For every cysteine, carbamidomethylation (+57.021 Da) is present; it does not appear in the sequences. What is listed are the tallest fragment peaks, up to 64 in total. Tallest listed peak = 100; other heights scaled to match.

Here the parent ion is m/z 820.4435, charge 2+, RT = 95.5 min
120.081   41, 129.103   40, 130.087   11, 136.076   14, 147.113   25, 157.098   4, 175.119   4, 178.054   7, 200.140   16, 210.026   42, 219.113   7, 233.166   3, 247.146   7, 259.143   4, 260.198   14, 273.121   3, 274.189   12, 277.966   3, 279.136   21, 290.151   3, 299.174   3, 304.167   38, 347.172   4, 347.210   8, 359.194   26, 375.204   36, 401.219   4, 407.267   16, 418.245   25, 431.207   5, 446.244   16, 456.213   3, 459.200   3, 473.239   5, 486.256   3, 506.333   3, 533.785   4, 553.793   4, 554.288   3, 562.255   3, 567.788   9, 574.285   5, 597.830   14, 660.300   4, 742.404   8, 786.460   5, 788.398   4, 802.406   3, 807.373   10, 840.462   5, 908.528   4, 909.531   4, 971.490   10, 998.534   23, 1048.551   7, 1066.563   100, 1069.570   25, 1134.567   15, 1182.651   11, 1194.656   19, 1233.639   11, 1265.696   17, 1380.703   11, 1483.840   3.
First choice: GVFAAKPEGNYVFIK (prob. 0.99)
Modifications: none
Calculated mass: 1638.8770 Da
Mass error: -2.8 ppm
Bond coverage: 11 of 14
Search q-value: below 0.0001
Neutral mass: 1638.872 Da
Residues the ladder does not order: G1-V2, P7-E8, G9-N10
Peak assignments: 120.081 immonium F; 129.103 a2+; 130.087 y1-NH3+; 136.076 immonium Y; 147.113 y1+; 157.098 b2+; 200.140 internal AK; 219.113 internal FA; 247.146 internal VF; 260.198 y2+; 290.151 internal FAA; 304.167 b3+; 347.210 a4+; 375.204 b4+; 407.267 y3+; 418.245 a5+; 446.244 b5+; 486.256 b10++; 506.333 y4+; 533.785 y9++; 567.788 b11++; 597.830 y10++; 660.300 internal PEGNYV; 742.404 y13++; 840.462 y7+; 971.490 b10+; 1048.551 y9-H2O+; 1066.563 y9+; 1134.567 b11+; 1194.656 y10+; 1233.639 b12+; 1265.696 y11+; 1380.703 b13+

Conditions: Enzyme used for proteolysis: trypsin. Mass spectrometer used: Q Exactive.